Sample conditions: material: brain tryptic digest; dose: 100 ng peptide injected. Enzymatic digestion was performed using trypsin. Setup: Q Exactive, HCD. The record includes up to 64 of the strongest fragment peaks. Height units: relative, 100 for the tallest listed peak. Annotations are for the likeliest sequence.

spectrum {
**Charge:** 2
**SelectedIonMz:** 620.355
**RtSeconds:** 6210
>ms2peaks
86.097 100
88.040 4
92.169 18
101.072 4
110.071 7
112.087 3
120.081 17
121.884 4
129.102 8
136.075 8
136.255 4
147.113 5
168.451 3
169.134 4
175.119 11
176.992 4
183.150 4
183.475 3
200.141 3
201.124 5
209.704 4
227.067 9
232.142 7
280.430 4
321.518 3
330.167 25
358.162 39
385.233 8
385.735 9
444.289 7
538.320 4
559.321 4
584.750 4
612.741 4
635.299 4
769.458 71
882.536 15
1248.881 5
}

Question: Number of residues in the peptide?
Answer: Length: 11 residues.

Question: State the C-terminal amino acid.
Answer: Arginine [R].

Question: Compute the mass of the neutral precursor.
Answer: First m/z − 1.00728, then × 2: 1238.695 Da.

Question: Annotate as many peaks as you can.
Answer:
86.097: Imm-L/I
88.040: Imm-D
112.087: Imm-R-NH3
175.119: y1
227.067: b2-H2O
232.142: y2
330.167: a3
358.162: b3
385.233: y7²⁺
444.289: y4
559.321: y5
769.458: y7
882.536: y8

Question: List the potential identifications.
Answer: (ac)-SDILPLDVIGR (very strong, 99%)